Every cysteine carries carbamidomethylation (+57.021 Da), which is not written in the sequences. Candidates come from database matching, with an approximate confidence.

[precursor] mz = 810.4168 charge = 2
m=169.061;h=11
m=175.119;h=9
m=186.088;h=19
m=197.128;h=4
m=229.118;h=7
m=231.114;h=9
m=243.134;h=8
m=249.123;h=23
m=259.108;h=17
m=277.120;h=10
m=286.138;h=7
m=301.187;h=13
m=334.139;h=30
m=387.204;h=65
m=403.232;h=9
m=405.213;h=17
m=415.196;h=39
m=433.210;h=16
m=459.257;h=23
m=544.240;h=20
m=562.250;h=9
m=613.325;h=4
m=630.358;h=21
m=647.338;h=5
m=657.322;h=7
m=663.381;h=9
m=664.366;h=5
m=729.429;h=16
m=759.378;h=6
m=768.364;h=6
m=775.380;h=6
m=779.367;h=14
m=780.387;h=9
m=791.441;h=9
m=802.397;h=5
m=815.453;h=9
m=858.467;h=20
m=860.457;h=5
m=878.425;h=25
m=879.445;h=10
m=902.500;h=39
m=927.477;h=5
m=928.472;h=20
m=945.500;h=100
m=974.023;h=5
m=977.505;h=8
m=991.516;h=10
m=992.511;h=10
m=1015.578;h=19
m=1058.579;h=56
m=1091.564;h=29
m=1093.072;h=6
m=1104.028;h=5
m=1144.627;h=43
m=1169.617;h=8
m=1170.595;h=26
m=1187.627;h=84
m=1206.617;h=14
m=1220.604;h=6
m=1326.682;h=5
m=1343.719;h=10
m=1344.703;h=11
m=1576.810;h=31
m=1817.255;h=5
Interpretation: EFGVELSEVK[+43.0058]ASGPK
How sure: 0.90
Lower-ranked matches: -
Calculated mass: 1618.8203 Da | Protein: Dihydrolipoyllysine-residue acetyltransferase component of pyruvate dehydrogenase complex (aceF, Q59638) | Location: 259-273 | Species: Pseudomonas aeruginosa | Precursor neutral mass: 1618.819 Da | Residues the ladder does not order: E1-F2, A11-S12, G13-K15
Peak annotations: [(945.500, "y9"), (1187.627, "y11"), (1058.579, "y10"), (415.196, "b4-H2O"), (334.139, "b3"), (1170.595, "y11-NH3"), (459.257, "y5"), (249.123, "a2"), (630.358, "y6"), (928.472, "y9-NH3"), (858.467, "y8"), (544.240, "b5-H2O"), (405.213, "a4"), (259.108, "b2-H2O"), (729.429, "y7"), (433.210, "b4"), (301.187, "y3"), (1343.719, "y13"), (277.120, "b2"), (562.250, "b5"), (243.134, "EL internal"), (1169.617, "y11-H2O"), (657.322, "b6-H2O"), (229.118, "VE internal"), (286.138, "GVE internal"), (1326.682, "y13-NH3"), (613.325, "y6-NH3")]

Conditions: Sample origin: Pseudomonas aeruginosa BWHPSA046. Recorded for this sample: strain: PAO1; material: total cell lysate; extract: streptavidin enrichment of desthiobiotin-clicked proteins. Digestion was done with trypsin. Tandem mass spectra were obtained on Q Exactive Plus. The software merged each recognised isotope cluster into one peak at charge 1.